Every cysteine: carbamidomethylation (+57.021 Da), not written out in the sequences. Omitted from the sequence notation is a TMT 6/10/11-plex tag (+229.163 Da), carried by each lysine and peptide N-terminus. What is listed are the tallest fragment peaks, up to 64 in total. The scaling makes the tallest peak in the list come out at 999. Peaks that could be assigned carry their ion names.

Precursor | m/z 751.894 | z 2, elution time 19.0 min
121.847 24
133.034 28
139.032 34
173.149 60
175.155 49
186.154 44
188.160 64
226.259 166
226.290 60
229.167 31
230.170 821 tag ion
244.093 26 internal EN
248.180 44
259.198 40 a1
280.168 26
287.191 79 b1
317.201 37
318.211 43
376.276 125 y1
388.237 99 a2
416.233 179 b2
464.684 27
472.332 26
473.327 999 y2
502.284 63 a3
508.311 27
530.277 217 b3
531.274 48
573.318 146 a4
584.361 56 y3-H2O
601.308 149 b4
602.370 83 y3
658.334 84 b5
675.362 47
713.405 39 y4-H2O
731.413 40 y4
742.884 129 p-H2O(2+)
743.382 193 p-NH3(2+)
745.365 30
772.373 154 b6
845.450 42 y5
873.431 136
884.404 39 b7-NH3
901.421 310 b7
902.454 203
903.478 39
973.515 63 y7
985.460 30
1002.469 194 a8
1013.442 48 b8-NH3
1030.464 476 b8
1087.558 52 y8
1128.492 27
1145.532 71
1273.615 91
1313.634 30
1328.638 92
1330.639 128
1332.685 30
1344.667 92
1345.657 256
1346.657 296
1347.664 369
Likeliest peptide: GENAGNEEPK, very high, 99%
PTMs: only the fixed ones; Elemental formula: C57[13C]8H105N15[15N]2O23; Backbone bonds with an ion: 9 of 9; Protein match: Apoptosis inhibitor 5 (API5, Q9BZZ5); Protein positions: 328-337; Precursor neutral mass: 1501.773 Da; Cleavage: one end was not made by the enzyme; Order not shown by the fragments: none

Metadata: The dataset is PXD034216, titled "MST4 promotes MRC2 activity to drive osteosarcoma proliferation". The analysed material came from Homo sapiens. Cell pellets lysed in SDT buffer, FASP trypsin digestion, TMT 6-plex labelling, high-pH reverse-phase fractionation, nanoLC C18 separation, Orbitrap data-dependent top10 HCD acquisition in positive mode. Sample details: strain: SaOS-2; material: osteosarcoma cells; tmt mix: MST4 overexpression and empty vector control, three replicates each. The protein sample was treated with trypsin for digestion. Measured on Orbitrap Fusion (HCD).